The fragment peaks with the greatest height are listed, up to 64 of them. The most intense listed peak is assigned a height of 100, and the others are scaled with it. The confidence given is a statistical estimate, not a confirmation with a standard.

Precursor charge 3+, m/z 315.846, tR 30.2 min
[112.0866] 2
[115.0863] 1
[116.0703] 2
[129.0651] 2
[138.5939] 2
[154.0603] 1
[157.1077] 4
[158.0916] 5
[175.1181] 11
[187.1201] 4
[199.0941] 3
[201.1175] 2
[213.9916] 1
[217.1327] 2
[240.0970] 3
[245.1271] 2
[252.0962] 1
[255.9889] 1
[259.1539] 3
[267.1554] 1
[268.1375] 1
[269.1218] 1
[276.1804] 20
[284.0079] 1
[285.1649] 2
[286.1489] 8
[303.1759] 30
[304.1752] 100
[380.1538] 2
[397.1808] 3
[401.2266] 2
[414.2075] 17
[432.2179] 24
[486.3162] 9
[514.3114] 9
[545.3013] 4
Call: RFPLEQR
How sure: 98%
Elemental formula: C42H68N14O11 | Calculated mass: 944.5192 Da | Protein match: Mitochondrial disaggregase (CLPB, Q9H078) | Protein positions: 336-342 | Order not fixed by the main ion series: R1-F2
Peaks accounted for:
175.1181	y1
303.1759	y2
432.2179	y3
545.3013	y4
304.1752	b2
401.2266	b3
201.1175	b3++
514.3114	b4
157.1077	y1-H2O
158.0916	y1-NH3
285.1649	y2-H2O
286.1489	y2-NH3
414.2075	y3-H2O
276.1804	a2
486.3162	a4
217.1327	int FP-CO
245.1271	int FP
112.0866	imm R-NH3

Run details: This one is from Homo sapiens. Proteolysis: trypsin. Fragmentation type: HCD.